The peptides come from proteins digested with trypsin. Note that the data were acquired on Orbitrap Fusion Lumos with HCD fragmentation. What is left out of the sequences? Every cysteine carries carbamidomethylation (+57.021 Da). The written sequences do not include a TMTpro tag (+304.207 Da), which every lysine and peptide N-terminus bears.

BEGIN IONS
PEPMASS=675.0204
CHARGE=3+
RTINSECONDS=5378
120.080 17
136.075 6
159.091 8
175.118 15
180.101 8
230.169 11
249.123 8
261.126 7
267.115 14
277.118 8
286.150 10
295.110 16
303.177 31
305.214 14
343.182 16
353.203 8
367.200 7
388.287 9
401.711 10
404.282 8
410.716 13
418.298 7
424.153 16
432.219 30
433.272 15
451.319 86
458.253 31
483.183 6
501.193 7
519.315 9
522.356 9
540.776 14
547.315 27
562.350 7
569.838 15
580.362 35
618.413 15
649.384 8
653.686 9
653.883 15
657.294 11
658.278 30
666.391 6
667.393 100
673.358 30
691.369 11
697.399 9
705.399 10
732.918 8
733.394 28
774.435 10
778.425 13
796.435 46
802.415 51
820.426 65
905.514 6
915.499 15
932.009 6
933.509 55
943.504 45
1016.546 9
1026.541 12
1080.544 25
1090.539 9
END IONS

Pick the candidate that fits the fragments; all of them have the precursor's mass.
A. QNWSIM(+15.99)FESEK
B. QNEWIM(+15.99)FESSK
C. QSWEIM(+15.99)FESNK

Answer: A (QNWSIM(+15.99)FESEK).

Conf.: 99%
Peak identities: y3 = 667.393, y1 = 451.319, b4 = 820.426, b5 = 933.509, b4-H2O = 802.415, y4 = 796.435, y5 = 943.504, y2 = 580.362, b3 = 733.394, b2 = 547.315, b6 = 1080.544, imm. F = 120.080, internal-M(+15.99)FE = 424.153, internal-M(+15.99)F = 295.110, b5-H2O = 915.499, b1 = 433.272, cleaved tag = 305.214, internal-M(+15.99)F-CO = 267.115, y4-H2O = 778.425, y6-CH4SO = 1026.541, a3 = 705.399, y6 = 1090.539, a2 = 519.315, parent-CH4SO+++ = 653.686, b6-CH4SO = 1016.546, internal-FE = 277.118, imm. W = 159.091, internal-FE-CO = 249.123, y3-H2O = 649.384, y2-H2O = 562.350, internal-IM(+15.99) = 261.126, a5 = 905.514